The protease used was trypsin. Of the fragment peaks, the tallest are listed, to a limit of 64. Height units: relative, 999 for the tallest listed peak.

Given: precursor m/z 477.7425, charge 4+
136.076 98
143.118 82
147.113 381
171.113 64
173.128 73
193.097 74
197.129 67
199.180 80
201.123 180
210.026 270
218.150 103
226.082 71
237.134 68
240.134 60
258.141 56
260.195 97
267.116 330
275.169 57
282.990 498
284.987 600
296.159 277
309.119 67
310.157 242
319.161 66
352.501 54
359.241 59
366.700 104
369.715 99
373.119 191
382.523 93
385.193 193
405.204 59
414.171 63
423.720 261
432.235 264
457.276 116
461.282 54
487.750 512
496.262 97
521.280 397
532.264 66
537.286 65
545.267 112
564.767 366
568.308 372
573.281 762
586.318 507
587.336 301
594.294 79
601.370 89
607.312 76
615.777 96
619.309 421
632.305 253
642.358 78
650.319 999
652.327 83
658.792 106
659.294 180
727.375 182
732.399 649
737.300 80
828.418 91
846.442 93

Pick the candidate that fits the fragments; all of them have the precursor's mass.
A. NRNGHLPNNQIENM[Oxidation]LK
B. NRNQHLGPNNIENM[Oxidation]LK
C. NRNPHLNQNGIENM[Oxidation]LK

Result: C, NRNPHLNQNGIENM[Oxidation]LK. Matched ions (b and y): 8 for A, 8 for B and 15 for C.

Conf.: 0.99
Fragment matches: 147.113 (y1 +K), 260.195 (y2 +L), 521.280 (y4 +NM[Oxidation]), 650.319 (y5 +E), 385.193 (b3 +NRN), 193.097 (b3++), 619.309 (b5 +PH), 310.157 (b5++), 732.399 (b6 +L), 366.700 (b6++), 846.442 (b7 +N), 423.720 (b7++), 487.750 (b8++ +Q), 573.281 (b10++ +NG), 382.523 (b10+++), 457.276 (y4-CH4SO), 586.318 (y5-CH4SO), 632.305 (y5-H2O), 828.418 (b7-H2O), 564.767 (b10-NH3++), 143.118 (GI-CO internal), 171.113 (GI internal), 414.171 (NQNG internal)